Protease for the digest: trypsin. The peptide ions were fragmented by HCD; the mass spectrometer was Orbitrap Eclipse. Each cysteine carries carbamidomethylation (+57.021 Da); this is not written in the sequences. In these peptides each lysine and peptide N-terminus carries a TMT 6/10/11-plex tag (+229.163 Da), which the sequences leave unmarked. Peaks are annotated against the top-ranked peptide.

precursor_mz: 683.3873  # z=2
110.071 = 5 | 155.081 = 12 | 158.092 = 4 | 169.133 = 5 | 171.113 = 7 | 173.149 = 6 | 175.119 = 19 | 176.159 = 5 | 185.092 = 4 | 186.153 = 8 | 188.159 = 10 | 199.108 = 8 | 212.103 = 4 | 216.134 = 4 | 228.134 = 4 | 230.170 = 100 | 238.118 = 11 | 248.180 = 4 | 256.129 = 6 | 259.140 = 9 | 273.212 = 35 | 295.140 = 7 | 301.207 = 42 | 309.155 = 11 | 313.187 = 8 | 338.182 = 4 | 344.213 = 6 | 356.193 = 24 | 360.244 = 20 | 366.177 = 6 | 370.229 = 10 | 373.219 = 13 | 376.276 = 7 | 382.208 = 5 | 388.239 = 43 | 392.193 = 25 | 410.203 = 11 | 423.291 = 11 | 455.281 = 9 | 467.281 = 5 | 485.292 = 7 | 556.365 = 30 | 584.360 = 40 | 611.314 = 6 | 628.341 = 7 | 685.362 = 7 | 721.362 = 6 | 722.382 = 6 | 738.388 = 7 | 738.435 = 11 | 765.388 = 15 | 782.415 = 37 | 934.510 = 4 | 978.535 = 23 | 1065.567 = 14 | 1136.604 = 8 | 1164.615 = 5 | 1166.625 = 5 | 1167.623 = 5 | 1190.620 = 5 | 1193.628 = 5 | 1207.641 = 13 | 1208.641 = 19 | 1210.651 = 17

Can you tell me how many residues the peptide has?
The peptide has 12 residues.

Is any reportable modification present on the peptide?
No, there is none to report.

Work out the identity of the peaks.
175.12 y1 +R; 373.22 y3 +PT; 628.34 y6 +PGT; 685.36 y7 +G; 782.42 y8 +P; 978.54 y10 +PV; 1065.57 y11 +S; 301.21 b1 +A; 388.24 b2 +S; 485.29 b3 +P; 584.36 b4 +V; 738.44 b6 +PG; 158.09 y1-NH3; 259.14 y2-NH3; 356.19 y3-NH3; 611.31 y6-NH3; 765.39 y8-NH3; 370.23 b2-H2O; 467.28 b3-H2O; 273.21 a1; 360.24 a2; 556.37 a4; 155.08 internal PG; 171.11 internal TP-CO; 185.09 internal SP; 199.11 internal TP; 212.10 internal GPG; 238.12 internal PGT-H2O; 256.13 internal PGT; 309.16 internal PGPG; 410.20 internal PGPGT; 230.17 tag ion

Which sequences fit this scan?
ASPVPGPGTPTR
Posterior probability: 99%

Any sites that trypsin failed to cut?
No missed cleavages.

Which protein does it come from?
TBC1 domain family member 10B (Tbc1d10b, Q8BHL3), residues 128 to 139.